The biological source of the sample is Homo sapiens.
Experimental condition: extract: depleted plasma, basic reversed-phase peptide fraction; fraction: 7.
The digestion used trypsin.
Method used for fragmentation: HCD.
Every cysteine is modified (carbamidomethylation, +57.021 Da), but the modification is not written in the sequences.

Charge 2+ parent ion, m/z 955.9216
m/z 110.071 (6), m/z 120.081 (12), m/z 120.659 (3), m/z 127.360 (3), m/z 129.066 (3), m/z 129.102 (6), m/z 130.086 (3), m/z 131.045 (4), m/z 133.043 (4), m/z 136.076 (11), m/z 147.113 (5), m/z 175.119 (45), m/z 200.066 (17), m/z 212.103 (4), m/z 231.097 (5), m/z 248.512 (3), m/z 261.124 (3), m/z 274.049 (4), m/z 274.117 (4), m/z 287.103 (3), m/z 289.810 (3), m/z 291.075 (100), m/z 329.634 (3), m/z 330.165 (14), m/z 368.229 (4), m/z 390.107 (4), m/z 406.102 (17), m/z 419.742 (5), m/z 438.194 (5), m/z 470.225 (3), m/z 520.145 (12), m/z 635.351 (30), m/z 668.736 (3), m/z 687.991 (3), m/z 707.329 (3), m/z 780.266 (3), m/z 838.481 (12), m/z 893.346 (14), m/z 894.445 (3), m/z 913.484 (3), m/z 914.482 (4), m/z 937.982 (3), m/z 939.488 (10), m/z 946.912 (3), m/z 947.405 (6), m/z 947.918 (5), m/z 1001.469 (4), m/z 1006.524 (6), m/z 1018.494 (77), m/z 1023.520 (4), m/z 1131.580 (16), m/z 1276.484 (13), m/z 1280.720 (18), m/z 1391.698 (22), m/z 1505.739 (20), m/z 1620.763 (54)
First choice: (+43.01)-SCDNPYIPNGDYSPLR
Est. probability: 99%
Lower-ranked matches: none
Formula: C81H119N23O29S
Calculated mass: 1909.8265 Da
Bonds covered: 8 of 15
Protein: Complement factor H (CFH, P08603)
Residues: 266-281
Organism: Homo sapiens
Measured neutral mass: 1909.829 Da
Stretches of unproven order: P5-Y6, P8-D11, Y12-L15
Interpreted peaks:
* 131.045 = b(1)+
* 133.043 = immonium C(cam)
* 136.076 = immonium Y
* 175.119 = y(1)+
* 212.103 = int NP
* 261.124 = int PY
* 291.075 = b(2)+
* 368.229 = y(3)-NH3+
* 390.107 = int CDN
* 406.102 = b(3)+
* 520.145 = b(4)+
* 635.351 = y(5)+
* 780.266 = b(6)+
* 893.346 = b(7)+
* 946.912 = parent-H2O++
* 947.405 = parent-NH3++
* 1001.469 = y(9)-NH3+
* 1018.494 = y(9)+
* 1131.580 = y(10)+
* 1276.484 = b(11)+
* 1391.698 = y(12)+
* 1505.739 = y(13)+
* 1620.763 = y(14)+